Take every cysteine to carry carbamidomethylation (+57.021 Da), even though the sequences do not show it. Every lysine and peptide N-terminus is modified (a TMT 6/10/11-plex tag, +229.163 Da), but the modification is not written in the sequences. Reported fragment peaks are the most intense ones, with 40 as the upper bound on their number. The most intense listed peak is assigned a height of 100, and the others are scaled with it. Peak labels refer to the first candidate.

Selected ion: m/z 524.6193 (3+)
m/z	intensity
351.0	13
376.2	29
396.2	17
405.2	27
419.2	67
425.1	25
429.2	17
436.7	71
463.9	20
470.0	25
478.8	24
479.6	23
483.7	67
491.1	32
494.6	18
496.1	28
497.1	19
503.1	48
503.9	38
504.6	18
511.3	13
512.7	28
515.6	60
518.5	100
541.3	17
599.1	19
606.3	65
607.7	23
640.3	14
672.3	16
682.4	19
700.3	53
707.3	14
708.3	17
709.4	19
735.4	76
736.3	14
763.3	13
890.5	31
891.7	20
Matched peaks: 376.2 = y(1); 491.1 = y(2); 606.3 = y(3); 735.4 = y(4); 436.7 = y(5)²⁺; 515.6 = y(7)²⁺; 607.7 = y(9)²⁺; 429.2 = b(3); 700.3 = b(6); 419.2 = b(7)²⁺; 483.7 = b(8)²⁺; 541.3 = b(9)²⁺; 682.4 = b(6)-H2O; 518.5 = parent-H2O³⁺; 736.3 = y(4)+i
Potential peptides:
1. GAAIGTHEDDK: very high, 99%
Formula: C61[13C]8H112N16[15N]2O23; Theoretical neutral mass: 1570.8357 Da; Mass error: +0.2 ppm; Bond coverage: 8 of 10; Observed mass: 1570.836 Da

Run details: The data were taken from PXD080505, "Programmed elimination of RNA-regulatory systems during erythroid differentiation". Organisms in this study: Homo sapiens and Mus musculus. Sorted reticulocytes lysed in urea, reduced/alkylated, chloroform-methanol precipitated, Trypsin/LysC digested, TMT labeled, pooled, basic pH reversed-phase fractionated (12 fractions), nanoLC on Accucore C18, Orbitrap Lumos/Ascend with FAIMS in SPS-MS3 mode. The sample: material: sorted blood reticulocytes; method: TMT multiplexed, SPS-MS3 with FAIMS; fraction: BPRP fraction 08. Enzyme: trypsin. MS/MS fragmentation: CID. Fragment m/z values are accurate only to about 0.5.